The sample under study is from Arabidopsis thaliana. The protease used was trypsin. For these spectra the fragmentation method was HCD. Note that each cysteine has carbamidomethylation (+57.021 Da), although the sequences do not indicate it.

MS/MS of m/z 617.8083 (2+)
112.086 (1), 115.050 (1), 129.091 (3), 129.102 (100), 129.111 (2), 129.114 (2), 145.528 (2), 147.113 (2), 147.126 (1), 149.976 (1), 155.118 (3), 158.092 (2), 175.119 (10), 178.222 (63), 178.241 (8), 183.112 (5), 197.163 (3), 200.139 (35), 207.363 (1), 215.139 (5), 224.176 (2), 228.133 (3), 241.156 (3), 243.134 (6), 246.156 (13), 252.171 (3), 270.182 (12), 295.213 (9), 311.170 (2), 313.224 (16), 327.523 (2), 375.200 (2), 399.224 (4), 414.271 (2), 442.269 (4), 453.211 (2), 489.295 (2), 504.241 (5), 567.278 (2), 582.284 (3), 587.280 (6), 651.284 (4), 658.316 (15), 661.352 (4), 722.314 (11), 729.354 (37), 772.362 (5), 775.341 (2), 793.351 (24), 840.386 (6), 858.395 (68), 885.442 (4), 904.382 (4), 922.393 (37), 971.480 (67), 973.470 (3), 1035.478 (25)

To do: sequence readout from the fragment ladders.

The precursor's neutral mass is 1233.602 Da, given m/z 617.8083 and charge 2+.

Starting from water plus a proton (19.018), the y series reads from the C-terminus:
y1 175.119: +156.101 = R
y2 246.156: +71.037 = A
y3 375.200: +129.044 = E
y4 504.241: +129.041 = E
y6 722.314: +218.073 = possibly A + M(+15.99), or M + S
y7 793.351: +71.037 = A
y8 922.393: +129.042 = E
y9 1035.478: +113.085 = L/I
From the last y ion to the whole peptide (MH+): 199.13 = possibly A + K

b series, read from the N-terminus, beginning at a proton (1.007):
b2 200.139: +199.132 = possibly A + K
b3 313.224: +113.085 = L/I
b4 442.269: +129.045 = E

Together the steps give [199.132]LEA[218.073]EEAR, with each open stretch written as its mass. Leu and Ile weigh the same, so both are written L.

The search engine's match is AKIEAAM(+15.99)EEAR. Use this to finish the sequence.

199.132 = AK (calculated 199.132)
218.073 = AM(+15.99) (calculated 218.073)
The peptide's calculated mass is 1233.602 Da.

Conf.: 99%
Ion assignments:
| m/z | ion |
|---|---|
| 112.086 | imm(R-NH3) |
| 129.114 | imm(R) |
| 158.092 | y1-NH3 |
| 175.119 | y1 |
| 183.112 | b2-NH3 |
| 200.139 | b2 |
| 246.156 | y2 |
| 295.213 | b3-H2O |
| 313.224 | b3 |
| 375.200 | y3 |
| 414.271 | a4 |
| 442.269 | b4 |
| 504.241 | y4 |
| 582.284 | y10++ |
| 587.280 | y5-CH4SO |
| 658.316 | y6-CH4SO |
| 722.314 | y6 |
| 729.354 | y7-CH4SO |
| 775.341 | y7-H2O |
| 793.351 | y7 |
| 858.395 | y8-CH4SO |
| 904.382 | y8-H2O |
| 922.393 | y8 |
| 971.480 | y9-CH4SO |
| 1035.478 | y9 |